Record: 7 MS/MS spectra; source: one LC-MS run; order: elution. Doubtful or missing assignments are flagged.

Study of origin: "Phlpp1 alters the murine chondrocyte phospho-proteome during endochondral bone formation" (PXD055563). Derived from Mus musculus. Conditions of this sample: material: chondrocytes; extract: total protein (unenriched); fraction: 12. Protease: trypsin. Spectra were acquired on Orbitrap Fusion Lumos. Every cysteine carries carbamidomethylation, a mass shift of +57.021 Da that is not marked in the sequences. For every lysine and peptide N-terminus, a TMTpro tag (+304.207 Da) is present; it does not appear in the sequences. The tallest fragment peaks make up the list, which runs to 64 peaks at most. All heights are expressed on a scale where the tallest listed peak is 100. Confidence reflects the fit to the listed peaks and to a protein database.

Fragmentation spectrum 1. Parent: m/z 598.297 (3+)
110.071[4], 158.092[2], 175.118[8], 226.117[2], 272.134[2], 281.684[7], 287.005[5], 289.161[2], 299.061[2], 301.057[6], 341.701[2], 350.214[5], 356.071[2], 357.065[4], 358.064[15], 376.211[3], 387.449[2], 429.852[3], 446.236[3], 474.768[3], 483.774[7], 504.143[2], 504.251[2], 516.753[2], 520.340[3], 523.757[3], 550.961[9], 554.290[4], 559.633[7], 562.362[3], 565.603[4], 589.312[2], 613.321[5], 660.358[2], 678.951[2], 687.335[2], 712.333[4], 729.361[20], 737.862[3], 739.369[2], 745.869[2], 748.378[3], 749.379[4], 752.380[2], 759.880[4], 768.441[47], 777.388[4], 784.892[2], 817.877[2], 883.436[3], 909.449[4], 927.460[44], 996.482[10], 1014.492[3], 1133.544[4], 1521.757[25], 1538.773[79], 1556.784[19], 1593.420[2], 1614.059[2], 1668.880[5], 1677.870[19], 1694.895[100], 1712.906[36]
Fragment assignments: none made
Match: no reliable match
Neutral mass: 1791.869 Da

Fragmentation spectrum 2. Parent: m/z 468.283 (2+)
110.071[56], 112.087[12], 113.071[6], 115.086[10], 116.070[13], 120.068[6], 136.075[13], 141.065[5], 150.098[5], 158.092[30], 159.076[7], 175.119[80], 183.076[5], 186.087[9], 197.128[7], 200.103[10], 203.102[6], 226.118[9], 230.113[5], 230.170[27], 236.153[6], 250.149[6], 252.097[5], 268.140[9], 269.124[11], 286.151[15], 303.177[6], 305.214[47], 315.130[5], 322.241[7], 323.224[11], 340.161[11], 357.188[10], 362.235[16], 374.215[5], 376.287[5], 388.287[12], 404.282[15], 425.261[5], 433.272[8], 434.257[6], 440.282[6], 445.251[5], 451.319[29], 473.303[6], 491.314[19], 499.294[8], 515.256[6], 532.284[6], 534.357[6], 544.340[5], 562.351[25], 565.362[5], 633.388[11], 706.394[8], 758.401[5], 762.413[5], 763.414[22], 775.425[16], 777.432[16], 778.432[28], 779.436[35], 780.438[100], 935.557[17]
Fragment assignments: 175.119 [y1] | 303.177 [y3] | 374.215 [y4] | 445.251 [y5] | 532.284 [y6] | 404.282 [b1] | 491.314 [b2] | 562.351 [b3] | 633.388 [b4] | 158.092 [y1-NH3] | 286.151 [y3-NH3] | 357.188 [y4-NH3] | 515.256 [y6-NH3] | 473.303 [b2-H2O] | 544.340 [b3-H2O] | 376.287 [a1] | 534.357 [a3] | 935.557 [prec] | 200.103 [internal AAG] | 230.113 [internal SAA] | 112.087 [imm(R-NH3)] | 305.214 [cleaved tag]
Match: VSAAGAR, probability 70%
Neutral mass: 934.551 Da

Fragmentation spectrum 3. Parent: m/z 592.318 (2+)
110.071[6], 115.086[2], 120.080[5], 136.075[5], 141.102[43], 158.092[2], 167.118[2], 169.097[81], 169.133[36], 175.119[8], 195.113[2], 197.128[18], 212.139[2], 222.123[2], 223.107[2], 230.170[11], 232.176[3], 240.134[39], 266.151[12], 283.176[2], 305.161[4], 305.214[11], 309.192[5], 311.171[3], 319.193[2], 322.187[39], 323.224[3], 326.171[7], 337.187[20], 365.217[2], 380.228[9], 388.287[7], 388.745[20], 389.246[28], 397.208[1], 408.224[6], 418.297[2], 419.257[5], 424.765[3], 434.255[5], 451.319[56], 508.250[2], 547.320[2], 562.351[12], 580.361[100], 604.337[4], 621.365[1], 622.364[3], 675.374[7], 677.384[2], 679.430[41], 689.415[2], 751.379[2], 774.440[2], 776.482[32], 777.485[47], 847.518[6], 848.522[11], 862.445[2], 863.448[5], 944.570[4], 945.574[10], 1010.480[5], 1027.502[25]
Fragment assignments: 175.119 [y1] | 322.187 [y2] | 508.250 [y4] | 434.255 [b1] | 862.445 [b5] | 158.092 [y1-NH3] | 305.161 [y2-NH3] | 120.080 [imm(F)] | 305.214 [cleaved tag]
Match: ELEADFR, probability 30%
Neutral mass: 1182.621 Da

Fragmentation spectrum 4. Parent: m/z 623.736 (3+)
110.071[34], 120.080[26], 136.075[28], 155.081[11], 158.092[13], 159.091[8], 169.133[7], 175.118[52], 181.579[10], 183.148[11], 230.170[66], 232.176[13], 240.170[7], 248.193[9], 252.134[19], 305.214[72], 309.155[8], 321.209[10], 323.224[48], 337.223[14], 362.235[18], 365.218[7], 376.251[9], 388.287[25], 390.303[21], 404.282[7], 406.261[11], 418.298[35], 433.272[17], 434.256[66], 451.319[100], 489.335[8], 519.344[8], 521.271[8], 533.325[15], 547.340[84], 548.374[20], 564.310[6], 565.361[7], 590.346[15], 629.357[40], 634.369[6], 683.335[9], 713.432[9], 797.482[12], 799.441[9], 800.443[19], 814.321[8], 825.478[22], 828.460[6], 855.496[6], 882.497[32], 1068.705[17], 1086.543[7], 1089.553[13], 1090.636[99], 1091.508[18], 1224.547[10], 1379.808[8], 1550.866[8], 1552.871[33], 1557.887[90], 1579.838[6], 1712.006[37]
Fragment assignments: none made
Match: no peptide assigned
Neutral mass: 1868.186 Da

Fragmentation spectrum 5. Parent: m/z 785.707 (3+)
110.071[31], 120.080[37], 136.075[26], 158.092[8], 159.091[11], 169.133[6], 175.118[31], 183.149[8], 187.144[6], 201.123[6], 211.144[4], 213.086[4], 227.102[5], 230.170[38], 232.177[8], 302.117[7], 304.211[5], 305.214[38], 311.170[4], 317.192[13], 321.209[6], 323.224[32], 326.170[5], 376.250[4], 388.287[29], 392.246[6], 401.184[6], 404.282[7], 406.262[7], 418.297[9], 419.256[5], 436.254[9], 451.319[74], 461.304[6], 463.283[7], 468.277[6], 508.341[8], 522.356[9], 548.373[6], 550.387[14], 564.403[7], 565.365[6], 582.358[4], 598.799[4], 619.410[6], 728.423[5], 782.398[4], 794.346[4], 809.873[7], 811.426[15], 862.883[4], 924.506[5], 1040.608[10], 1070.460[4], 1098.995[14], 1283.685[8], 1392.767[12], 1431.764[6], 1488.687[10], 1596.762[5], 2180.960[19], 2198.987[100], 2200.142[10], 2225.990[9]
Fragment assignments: none made
Match: no reliable match
Neutral mass: 2354.099 Da

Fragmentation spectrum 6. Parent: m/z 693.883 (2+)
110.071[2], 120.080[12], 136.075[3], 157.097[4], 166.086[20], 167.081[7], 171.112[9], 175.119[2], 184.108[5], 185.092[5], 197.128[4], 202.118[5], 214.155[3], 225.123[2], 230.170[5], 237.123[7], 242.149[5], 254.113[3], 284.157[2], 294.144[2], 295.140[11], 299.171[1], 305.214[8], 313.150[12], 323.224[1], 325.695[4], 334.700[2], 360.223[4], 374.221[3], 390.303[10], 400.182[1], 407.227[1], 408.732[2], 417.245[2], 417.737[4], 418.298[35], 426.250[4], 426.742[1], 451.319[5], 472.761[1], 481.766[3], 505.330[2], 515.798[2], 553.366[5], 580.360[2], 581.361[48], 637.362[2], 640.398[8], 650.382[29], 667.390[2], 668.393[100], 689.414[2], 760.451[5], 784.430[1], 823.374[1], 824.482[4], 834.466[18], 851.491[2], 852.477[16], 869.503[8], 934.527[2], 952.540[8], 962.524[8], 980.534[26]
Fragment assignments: none made
Match: unidentified
Neutral mass: 1385.751 Da

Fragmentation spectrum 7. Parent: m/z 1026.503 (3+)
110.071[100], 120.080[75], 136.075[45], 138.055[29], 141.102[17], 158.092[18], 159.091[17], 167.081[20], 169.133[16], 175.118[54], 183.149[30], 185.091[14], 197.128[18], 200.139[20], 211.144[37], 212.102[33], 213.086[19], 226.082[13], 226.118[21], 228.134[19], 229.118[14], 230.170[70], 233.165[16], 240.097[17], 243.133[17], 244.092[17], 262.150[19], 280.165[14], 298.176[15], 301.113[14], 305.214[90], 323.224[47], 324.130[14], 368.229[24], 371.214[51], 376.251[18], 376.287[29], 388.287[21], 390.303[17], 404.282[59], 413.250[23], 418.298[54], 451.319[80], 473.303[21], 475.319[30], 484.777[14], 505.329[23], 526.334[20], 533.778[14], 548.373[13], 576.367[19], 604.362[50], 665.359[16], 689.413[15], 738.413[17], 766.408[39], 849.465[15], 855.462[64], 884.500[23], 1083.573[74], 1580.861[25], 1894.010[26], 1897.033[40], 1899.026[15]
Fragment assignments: none made
Match: no peptide assigned
Neutral mass: 3076.487 Da